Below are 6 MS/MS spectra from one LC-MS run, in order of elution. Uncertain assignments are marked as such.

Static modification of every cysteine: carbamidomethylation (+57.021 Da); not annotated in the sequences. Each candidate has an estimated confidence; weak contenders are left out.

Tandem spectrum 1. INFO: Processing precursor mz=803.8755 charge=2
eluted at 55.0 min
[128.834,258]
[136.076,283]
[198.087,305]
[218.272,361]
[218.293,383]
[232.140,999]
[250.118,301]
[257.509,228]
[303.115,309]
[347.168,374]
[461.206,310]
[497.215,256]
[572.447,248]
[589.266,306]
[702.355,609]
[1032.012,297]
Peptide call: ASGAEDFNILQNN(deam)GR - high
Peak annotations: 232.140 (y2), 347.168 (y3), 461.206 (y4), 589.266 (y5), 702.355 (y6), 198.087 (b3-H2O)

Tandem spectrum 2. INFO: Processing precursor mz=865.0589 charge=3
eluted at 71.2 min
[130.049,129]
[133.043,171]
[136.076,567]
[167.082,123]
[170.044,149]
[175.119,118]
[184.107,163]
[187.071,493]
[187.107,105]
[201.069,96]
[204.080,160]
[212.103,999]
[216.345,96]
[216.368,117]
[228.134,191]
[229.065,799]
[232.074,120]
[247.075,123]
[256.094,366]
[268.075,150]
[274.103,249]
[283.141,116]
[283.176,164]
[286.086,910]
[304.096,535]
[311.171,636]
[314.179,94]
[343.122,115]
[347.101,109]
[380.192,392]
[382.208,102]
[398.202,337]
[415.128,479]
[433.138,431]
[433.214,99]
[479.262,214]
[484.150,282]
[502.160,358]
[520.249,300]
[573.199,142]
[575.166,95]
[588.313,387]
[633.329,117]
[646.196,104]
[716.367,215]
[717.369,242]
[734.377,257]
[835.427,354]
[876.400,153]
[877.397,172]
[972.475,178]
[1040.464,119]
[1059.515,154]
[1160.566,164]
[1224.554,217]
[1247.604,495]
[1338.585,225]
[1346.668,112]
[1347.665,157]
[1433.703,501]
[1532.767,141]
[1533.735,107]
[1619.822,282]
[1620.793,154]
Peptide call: (fo)-MSGECAPNVSVSVSTSHTTISGGGSR - high
Peak annotations: 175.119 (y1), 433.214 (y5), 520.249 (y6), 633.329 (y7), 734.377 (y8), 835.427 (y9), 972.475 (y10), 1059.515 (y11), 1160.566 (y12), 1247.604 (y13), 1346.668 (y14), 1433.703 (y15), 1532.767 (y16), 1619.822 (y17), 247.075 (b2), 304.096 (b3), 433.138 (b4), 716.367 (y8-H2O), 229.065 (b2-H2O), 286.086 (b3-H2O), 415.128 (b4-H2O), 575.166 (b5-H2O), 646.196 (b6-H2O), 184.107 (int(PN-CO)), 187.071 (int(GE)), 187.107 (int(VS)), 204.080 (int(CA-CO)), 212.103 (int(PN)), 232.074 (int(CA)), 256.094 (int(SGE-H2O)), 274.103 (int(SGE)), 283.141 (int(APN)), 311.171 (int(PNV)), 347.101 (int(GEC)), 382.208 (int(APNV)), 398.202 (int(PNVS)), 133.043 (C(cam) immonium), 1347.665 (y14+i)

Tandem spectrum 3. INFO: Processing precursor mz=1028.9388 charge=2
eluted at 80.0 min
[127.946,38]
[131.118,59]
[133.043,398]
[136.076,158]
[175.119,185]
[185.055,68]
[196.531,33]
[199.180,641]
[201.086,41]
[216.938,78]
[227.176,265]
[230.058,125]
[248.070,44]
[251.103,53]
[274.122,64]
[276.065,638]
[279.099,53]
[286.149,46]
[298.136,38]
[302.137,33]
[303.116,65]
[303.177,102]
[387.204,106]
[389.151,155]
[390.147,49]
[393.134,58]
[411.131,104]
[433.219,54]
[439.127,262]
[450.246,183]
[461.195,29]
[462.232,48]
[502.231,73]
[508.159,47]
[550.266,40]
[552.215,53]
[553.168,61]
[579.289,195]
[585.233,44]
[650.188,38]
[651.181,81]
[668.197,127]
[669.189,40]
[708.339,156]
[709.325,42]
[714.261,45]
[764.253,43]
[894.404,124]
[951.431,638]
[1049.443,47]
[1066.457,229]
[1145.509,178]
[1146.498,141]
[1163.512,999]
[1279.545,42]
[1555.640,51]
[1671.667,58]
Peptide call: IICDYNDPN(deam)GWEEFQR - very high
Peak annotations: 175.119 (y1), 303.177 (y2), 450.246 (y3), 579.289 (y4), 708.339 (y5), 894.404 (y6), 951.431 (y7), 1066.457 (y8), 1163.512 (y9), 1555.640 (y12), 227.176 (b2), 387.204 (b3), 502.231 (b4), 286.149 (y2-NH3), 433.219 (y3-NH3), 1049.443 (y8-NH3), 1145.509 (y9-H2O), 1146.498 (y9-NH3), 199.180 (a2), 248.070 (int(CD-CO)), 251.103 (int(DY-CO)), 274.122 (int(IC)), 276.065 (int(CD)), 279.099 (int(DY)), 389.151 (int(ICD)), 439.127 (int(CDY)), 552.215 (int(ICDY)), 553.168 (int(CDYN)), 585.233 (int(PN(deam)GWE)), 133.043 (C(cam) immonium), 136.076 (Y immonium)

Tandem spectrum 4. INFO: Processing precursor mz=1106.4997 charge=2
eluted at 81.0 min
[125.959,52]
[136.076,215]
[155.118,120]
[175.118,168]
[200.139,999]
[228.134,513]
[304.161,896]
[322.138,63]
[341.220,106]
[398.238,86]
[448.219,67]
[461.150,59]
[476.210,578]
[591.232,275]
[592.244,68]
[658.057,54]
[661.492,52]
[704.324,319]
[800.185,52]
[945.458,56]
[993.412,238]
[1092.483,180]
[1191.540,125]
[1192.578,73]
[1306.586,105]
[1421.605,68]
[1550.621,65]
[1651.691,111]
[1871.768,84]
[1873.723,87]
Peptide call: NILGYTEDDVVSSDLN(deam)GDER - very high
Peak annotations: 175.118 (y1), 304.161 (y2), 476.210 (y4), 591.232 (y5), 704.324 (y6), 993.412 (y9), 1092.483 (y10), 1191.540 (y11), 1306.586 (y12), 1421.605 (y13), 1550.621 (y14), 1651.691 (y15), 1871.768 (y17), 228.134 (b2), 341.220 (b3), 398.238 (b4), 200.139 (a2), 322.138 (int(GYT)), 461.150 (int(TEDD)), 136.076 (Y immonium)

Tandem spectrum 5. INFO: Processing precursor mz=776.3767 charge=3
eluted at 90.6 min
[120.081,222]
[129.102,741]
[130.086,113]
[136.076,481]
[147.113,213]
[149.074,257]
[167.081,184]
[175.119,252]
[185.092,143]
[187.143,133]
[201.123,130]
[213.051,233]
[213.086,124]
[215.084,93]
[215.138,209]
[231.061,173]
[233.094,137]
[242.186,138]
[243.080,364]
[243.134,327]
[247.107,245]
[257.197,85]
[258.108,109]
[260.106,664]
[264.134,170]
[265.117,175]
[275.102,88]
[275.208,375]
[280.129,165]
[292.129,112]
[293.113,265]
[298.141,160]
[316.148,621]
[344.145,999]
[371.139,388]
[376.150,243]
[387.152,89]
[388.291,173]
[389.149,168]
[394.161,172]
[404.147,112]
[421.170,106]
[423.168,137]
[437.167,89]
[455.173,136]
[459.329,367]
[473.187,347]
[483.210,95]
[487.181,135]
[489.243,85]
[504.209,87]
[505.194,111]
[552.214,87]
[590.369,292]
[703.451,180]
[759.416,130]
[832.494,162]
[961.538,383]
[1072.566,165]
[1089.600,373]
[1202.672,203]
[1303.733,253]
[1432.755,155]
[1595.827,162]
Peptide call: (fo)-SDLEMQYETLQEELMALKK - moderate or S(fo)DLEMQYETLQEELMALKK - very low
The peaks do not settle the modification site.
Peak annotations (best match): 147.113 (y1), 275.208 (y2), 388.291 (y3), 459.329 (y4), 590.369 (y5), 703.451 (y6), 832.494 (y7), 961.538 (y8), 1089.600 (y9), 1202.672 (y10), 1303.733 (y11), 1595.827 (y13), 231.061 (b2), 344.145 (b3), 473.187 (b4), 129.102 (y1-H2O), 130.086 (y1-NH3), 257.197 (y2-H2O), 1072.566 (y9-NH3), 213.051 (b2-H2O), 455.173 (b4-H2O), 316.148 (a3), 187.143 (int(TL-CO)), 215.138 (int(TL)), 242.186 (int(LK)), 243.134 (int(LE)), 258.108 (int(QE)), 260.106 (int(MQ)), 264.134 (int(QY-CO)), 265.117 (int(YE-CO)), 275.102 (int(YE-H2O)), 292.129 (int(QY)), 293.113 (int(YE)), 371.139 (int(EMQ-H2O)), 376.150 (int(YET-H2O)), 387.152 (int(QEE)), 389.149 (int(EMQ)), 394.161 (int(YET)), 421.170 (int(QYE)), 423.168 (int(MQY)), 552.214 (int(EMQY)), 136.076 (Y immonium)

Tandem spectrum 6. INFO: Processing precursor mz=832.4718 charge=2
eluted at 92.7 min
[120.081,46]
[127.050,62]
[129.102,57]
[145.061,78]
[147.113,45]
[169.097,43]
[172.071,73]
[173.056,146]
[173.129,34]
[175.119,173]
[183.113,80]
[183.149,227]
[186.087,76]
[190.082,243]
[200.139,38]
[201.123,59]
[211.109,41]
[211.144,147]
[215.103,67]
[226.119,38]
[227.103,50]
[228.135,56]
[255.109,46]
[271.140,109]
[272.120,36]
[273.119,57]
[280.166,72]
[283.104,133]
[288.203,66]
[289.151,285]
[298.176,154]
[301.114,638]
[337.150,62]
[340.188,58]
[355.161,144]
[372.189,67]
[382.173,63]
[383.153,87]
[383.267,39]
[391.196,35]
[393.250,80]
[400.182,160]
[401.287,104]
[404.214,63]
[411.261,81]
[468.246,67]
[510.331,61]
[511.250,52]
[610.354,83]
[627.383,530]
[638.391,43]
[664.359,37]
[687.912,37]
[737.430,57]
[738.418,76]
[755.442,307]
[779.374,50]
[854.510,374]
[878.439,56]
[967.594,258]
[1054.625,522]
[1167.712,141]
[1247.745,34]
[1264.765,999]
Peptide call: VN(deam)GQPLSLVQPEILR - very high
Peak annotations: 175.119 (y1), 288.203 (y2), 401.287 (y3), 627.383 (y5), 755.442 (y6), 854.510 (y7), 967.594 (y8), 1054.625 (y9), 1167.712 (y10), 1264.765 (y11), 215.103 (b2), 400.182 (b4), 610.354 (y5-NH3), 737.430 (y6-H2O), 738.418 (y6-NH3), 1247.745 (y11-NH3), 687.912 (y12-H2O(2+)), 382.173 (b4-H2O), 383.153 (b4-NH3), 372.189 (a4), 145.061 (int(N(deam)G-CO)), 173.056 (int(N(deam)G)), 173.129 (int(LS-CO)), 183.113 (int(LS-H2O)), 183.149 (int(PL-CO)), 186.087 (int(GQ)), 200.139 (int(VQ-CO)), 201.123 (int(LS)), 211.144 (int(PL)), 226.119 (int(QP)), 227.103 (int(PE)), 228.135 (int(VQ)), 280.166 (int(PLS-H2O)), 298.176 (int(PLS)), 301.114 (int(N(deam)GQ)), 337.150 (int(QPE-H2O)), 340.188 (int(PEI)), 355.161 (int(QPE)), 411.261 (int(PLSL)), 468.246 (int(QPEI)), 510.331 (int(PLSLV)), 638.391 (int(PLSLVQ))

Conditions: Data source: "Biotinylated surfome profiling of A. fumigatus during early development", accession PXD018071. Sample origin: Aspergillus fumigatus CEA10. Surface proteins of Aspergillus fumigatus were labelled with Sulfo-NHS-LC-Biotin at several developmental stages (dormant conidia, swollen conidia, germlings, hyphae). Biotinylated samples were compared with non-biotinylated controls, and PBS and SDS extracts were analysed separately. Recorded for this sample: strain: CEA10; extract: SDS buffer extract. For digestion, trypsin was used. What were the spectra measured on? Q Exactive HF.